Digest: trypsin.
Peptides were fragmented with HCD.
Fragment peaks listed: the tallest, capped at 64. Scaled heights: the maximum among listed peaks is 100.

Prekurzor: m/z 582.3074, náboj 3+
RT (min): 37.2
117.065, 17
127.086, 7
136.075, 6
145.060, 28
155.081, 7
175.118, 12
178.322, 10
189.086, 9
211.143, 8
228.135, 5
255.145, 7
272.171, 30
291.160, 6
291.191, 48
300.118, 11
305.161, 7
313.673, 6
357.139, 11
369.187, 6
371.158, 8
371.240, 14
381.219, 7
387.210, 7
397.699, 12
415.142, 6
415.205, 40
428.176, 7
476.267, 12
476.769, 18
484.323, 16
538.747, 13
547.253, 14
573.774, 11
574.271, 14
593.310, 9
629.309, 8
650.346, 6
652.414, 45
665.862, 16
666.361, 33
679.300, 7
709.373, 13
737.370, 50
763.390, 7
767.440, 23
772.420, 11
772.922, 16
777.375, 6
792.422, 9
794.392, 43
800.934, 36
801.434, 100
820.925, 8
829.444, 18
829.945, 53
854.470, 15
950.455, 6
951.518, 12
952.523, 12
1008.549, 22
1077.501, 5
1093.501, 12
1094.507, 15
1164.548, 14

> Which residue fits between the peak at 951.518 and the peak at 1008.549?
Gap of 57.031 observed, consistent with residue mass 57.021 for glycine (G).

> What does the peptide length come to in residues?
18 residues in total.

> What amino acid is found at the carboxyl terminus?
Arginine, written R.

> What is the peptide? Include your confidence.
  SGGGRPPQGPSDAPLVPR: 99%

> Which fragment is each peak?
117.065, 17 a2
127.086, 7 int GP-CO
136.075, 6 ?
145.060, 28 b2
155.081, 7 int GP
175.118, 12 y1
178.322, 10 ?
189.086, 9 ?
211.143, 8 int PL
228.135, 5 ?
255.145, 7 y2-NH3
272.171, 30 y2
291.160, 6 ?
291.191, 48 y5++
300.118, 11 int PSD
305.161, 7 b7++
313.673, 6 ?
357.139, 11 int GPSD
369.187, 6 b8++
371.158, 8 int PSDA
371.240, 14 y3
381.219, 7 ?
387.210, 7 a5
397.699, 12 b9++
415.142, 6 ?
415.205, 40 b5
428.176, 7 ?
476.267, 12 y9++
476.769, 18 ?
484.323, 16 y4
538.747, 13 b12-NH3++
547.253, 14 b12++
573.774, 11 b13-H2O++
574.271, 14 b13-H2O++ 13C
593.310, 9 ?
629.309, 8 ?
650.346, 6 ?
652.414, 45 y6
665.862, 16 y13++
666.361, 33 ?
679.300, 7 ?
709.373, 13 a8
737.370, 50 b8
763.390, 7 ?
767.440, 23 y7
772.420, 11 y15++
772.922, 16 y15++ 13C
777.375, 6 b9-NH3
792.422, 9 y16-NH3++
794.392, 43 b9
800.934, 36 y16++
801.434, 100 ?
820.925, 8 y17-NH3++
829.444, 18 y17++
829.945, 53 ?
854.470, 15 y8
950.455, 6 ?
951.518, 12 y9
952.523, 12 y9 13C
1008.549, 22 y10
1077.501, 5 ?
1093.501, 12 b12
1094.507, 15 b12 13C
1164.548, 14 b13

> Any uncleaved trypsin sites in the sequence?
Zero.

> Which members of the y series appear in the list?
y1, y2, y3, y4, y5, y6, y7, y8, y9, y10, y13, y15, y16 and y17.

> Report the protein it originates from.
U4/U6 snRNA-associated-splicing factor PRP24 (AAT19DRAFT_11173, A0A2S9ZXG1, Rhodotorula toruloides), residues 959 to 976; it is shared, with other genes numbering 1.